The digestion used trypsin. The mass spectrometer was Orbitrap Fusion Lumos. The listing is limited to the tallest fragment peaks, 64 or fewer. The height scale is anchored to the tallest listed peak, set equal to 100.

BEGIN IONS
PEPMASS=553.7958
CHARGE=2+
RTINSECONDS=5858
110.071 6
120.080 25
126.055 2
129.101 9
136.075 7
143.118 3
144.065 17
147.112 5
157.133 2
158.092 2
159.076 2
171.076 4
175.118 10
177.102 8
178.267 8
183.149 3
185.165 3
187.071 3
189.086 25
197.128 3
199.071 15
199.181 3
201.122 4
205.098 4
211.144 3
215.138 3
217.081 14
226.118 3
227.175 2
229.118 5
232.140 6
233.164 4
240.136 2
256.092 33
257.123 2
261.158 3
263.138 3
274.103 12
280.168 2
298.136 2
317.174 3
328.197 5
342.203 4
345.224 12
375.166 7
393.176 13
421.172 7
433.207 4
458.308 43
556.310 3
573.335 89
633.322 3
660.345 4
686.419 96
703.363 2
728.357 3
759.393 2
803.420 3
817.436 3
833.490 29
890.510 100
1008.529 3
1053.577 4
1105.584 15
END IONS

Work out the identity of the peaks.
175.118: y1 +R | 433.207: y3 +EE | 633.322: y5 +VT | 573.335: b5 | 803.420: b7 +TE | 158.092: y1-17 | 556.310: b5-17 | 120.080: imm F

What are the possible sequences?
KTPFVTEER (0.90)